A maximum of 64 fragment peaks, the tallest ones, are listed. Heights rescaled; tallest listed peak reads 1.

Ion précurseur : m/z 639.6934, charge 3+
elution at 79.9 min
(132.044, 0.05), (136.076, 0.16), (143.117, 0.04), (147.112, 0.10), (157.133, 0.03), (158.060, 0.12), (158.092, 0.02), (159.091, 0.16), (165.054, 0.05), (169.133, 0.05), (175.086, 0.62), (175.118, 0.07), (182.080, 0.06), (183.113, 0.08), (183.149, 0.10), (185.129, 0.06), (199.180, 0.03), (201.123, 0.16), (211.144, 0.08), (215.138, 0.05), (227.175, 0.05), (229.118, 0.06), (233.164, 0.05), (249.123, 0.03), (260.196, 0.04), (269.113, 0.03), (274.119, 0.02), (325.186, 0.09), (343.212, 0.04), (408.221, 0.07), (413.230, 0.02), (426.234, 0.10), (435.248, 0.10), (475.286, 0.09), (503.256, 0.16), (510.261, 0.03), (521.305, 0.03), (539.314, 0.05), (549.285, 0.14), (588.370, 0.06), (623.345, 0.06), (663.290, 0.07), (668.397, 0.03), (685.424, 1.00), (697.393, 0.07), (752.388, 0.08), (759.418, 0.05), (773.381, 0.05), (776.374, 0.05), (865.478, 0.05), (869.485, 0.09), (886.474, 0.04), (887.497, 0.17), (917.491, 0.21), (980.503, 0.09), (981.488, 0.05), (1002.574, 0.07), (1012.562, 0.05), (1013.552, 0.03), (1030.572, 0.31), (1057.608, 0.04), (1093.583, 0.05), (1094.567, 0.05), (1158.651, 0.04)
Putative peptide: KFIC(+57.02)PLTGLW(+15.99)PINTLK [90%]
PTMs: carbamidomethylation on C4 and oxidation on W10
Chemical formula: C91H145N21O22S
Calculated monoisotopic mass: 1916.0594 Da
Explained intensity: 55%
Cleavages seen: 10 of 15
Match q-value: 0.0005
Protein: Beta-2-glycoprotein 1 (APOH, P02749)
Neutral mass: 1916.058 Da
Order not fixed by the main ion series: K1-C4, P5-L6, N13-T14
Peaks accounted for: 685.424 [y6] | 1030.572 [b9] | 917.491 [b8] | 887.497 [y7] | 159.091 [imm(W)] | 549.285 [b4] | 435.248 [y7-H2O^2] | 147.112 [y1] | 183.149 [PL-CO internal] | 426.234 [PINT internal] | 475.286 [y4] | 325.186 [PIN internal] | 869.485 [y7-H2O] | 211.144 [PL internal] | 1002.574 [a9] | 588.370 [y5] | 759.418 [b6] | 539.314 [PINTL internal] | 1012.562 [b9-H2O] | 215.138 [LT internal] | 1057.608 [y9] | 886.474 [y15-NH3^2] | 1158.651 [y10] | 260.196 [y2] | 343.212 [y6^2] | 1013.552 [b9-NH3] | 668.397 [y6-NH3] | 274.119 [IC(+57.02) internal]

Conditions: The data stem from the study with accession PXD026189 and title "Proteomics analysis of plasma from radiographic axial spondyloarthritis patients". Sample from Homo sapiens. The sample: material: depleted plasma; treatment: adalimumab; clinical group: axial spondyloarthritis, responder. Proteins were subjected to digestion with trypsin. Run on Q Exactive HF.